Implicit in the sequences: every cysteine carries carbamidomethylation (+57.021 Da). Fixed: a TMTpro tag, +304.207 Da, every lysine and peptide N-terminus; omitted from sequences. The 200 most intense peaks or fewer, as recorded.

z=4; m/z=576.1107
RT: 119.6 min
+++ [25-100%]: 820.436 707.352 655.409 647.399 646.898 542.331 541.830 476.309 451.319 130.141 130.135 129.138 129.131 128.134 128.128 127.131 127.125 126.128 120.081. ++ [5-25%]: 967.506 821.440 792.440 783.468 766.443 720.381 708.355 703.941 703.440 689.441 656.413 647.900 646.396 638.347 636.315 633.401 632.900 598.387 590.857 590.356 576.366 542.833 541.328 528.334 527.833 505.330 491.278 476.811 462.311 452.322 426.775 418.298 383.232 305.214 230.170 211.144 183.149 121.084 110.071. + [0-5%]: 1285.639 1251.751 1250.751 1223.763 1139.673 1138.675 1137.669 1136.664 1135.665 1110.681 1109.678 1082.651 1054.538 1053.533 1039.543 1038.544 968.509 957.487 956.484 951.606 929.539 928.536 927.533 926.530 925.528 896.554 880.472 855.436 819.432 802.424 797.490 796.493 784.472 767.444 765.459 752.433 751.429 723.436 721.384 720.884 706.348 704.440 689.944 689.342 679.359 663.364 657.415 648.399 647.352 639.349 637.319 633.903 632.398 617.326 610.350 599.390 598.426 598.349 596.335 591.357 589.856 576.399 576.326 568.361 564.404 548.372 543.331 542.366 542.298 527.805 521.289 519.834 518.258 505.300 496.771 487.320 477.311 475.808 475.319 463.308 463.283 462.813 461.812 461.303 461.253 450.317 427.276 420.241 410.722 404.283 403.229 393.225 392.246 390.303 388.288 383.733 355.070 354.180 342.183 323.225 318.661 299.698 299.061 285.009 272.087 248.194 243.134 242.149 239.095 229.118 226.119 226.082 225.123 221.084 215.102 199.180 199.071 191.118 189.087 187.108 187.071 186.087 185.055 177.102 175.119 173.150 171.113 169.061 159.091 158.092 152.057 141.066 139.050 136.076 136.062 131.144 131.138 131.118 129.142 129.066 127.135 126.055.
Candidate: DKVMPLIIQGFK
Posterior probability: 99%
Backbone bonds with an ion: 11 of 11
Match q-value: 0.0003
Organism: Homo sapiens
Observed mass: 2300.414 Da
Fragment annotation:
mz,ion
120.08,imm. F
541.83,b4^2
646.90,b6^2
128.13,reporter ion
127.13,reporter ion
126.13,reporter ion
128.13,reporter ion
127.13,reporter ion
130.14,reporter ion
129.14,reporter ion
451.32,y1
130.14,reporter ion
476.31,b3^2
647.40,b6^2 iso1
129.13,reporter ion
542.33,b4^2 iso1
655.41,y3
590.36,b5^2
476.81,b3^2 iso1
703.44,b7^2
542.83,b4^2 iso2
426.78,b2^2
647.90,b6^2 iso2
598.39,y2
656.41,y3 iso1
590.86,b5^2 iso1
305.21,cleaved tag
766.44,y4-NH3
703.94,b7^2 iso1
121.08,imm. F iso1
183.15,internal PL-CO
783.47,y4
211.14,internal PL
452.32,y1 iso1
242.15,internal IQ
427.28,b2^2 iso1
420.24,b1
704.44,b7^2 iso2
186.09,internal QG
131.14,reporter ion
767.44,y4-NH3 iso1
591.36,b5^2 iso2
299.70,y2^2
599.39,y2 iso1
1082.65,b4
784.47,y4 iso1
765.46,y4-H2O
543.33,b4^2 iso3
648.40,b6^2 iso3
896.55,y5
131.14,reporter ion
158.09,internal QG-CO
951.61,b3
392.25,a1
477.31,b3^2 iso2
127.14,reporter ion
657.42,y3 iso2
342.18,internal MPL
129.14,reporter ion

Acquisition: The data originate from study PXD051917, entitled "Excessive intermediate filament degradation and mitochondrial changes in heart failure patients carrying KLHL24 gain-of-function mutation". Organism(s): Homo sapiens. The protein sample was treated with trypsin for digestion. Note that the data were acquired on Orbitrap Exploris 480 with HCD fragmentation.